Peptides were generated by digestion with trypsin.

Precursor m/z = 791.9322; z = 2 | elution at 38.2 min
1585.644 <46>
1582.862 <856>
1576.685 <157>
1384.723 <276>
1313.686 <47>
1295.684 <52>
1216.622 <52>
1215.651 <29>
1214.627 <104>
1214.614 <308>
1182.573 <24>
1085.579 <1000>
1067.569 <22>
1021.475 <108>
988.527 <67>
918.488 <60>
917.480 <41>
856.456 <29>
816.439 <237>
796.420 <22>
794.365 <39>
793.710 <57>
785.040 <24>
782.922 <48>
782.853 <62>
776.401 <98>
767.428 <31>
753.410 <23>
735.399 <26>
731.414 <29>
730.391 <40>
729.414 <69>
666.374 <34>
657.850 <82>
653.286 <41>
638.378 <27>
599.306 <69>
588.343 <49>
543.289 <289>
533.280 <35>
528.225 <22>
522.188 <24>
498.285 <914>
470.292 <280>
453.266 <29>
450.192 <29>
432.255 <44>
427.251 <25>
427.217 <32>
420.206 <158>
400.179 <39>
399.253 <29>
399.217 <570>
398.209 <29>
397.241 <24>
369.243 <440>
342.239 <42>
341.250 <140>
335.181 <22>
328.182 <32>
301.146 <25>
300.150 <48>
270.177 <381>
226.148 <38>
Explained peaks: 270.177 = b3; 341.250 = a4; 369.243 = b4; 397.241 = internal SPVL; 420.206 = y4; 470.292 = a5; 498.285 = b5; 533.280 = y5; 543.289 = y11(2+); 599.306 = y12-17(2+); 638.378 = a7; 666.374 = b7; 729.414 = y7; 767.428 = b8; 782.922 = precursor-18(2+); 816.439 = y8; 917.480 = y9; 988.527 = y10; 1067.569 = y11-18; 1085.579 = y11; 1214.627 = y12; 1295.684 = y13-18; 1313.686 = y13; 1384.723 = y14; 1582.862 = precursor
Peptide candidates:
#1 VVAVEPATSPVLSEGK	very strong, 99%
PTMs: none | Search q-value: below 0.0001 | Neutral mass: 1581.850 Da